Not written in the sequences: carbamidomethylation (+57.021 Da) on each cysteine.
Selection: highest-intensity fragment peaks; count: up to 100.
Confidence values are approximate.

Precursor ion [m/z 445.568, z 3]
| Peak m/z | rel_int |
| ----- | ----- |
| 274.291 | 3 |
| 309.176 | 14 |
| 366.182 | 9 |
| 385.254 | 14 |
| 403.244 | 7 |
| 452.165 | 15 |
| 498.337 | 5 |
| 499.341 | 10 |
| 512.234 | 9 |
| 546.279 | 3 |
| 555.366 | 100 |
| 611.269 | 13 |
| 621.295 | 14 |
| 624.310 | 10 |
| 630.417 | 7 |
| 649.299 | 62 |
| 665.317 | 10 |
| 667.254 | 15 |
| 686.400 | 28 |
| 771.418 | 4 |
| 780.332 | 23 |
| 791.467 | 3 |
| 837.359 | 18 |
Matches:
1. LHDPEGMGIIPR 90%
Calculated monoisotopic mass: 1333.6813 Da | Share of listed intensity explained: 69% | Protein match: Kinesin-1 heavy chain (KIF5B, P33176) | Position in protein: 99-110 | Residues whose order the peaks leave open: L1-D3, P4-G6, I10-R12
What each peak is:
| m/z | ion |
|---|---|
| 555.366 | y5 |
| 649.299 | b6 |
| 686.400 | y6 |
| 780.332 | b7 |
| 837.359 | b8 |
| 385.254 | y3 |
| 621.295 | a6 |
| 366.182 | b3 |
| 498.337 | y4 |

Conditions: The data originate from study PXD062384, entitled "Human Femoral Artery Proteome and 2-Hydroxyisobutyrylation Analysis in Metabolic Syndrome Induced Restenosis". Biological source: Homo sapiens. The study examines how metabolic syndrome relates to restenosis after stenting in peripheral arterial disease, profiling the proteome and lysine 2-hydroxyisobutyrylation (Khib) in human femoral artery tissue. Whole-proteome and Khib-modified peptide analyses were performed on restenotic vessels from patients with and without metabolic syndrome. Proteins were digested with trypsin. The instrument used was timsTOF Pro. Fragment peaks have been charge-reduced to 1+ wherever their charge could be determined.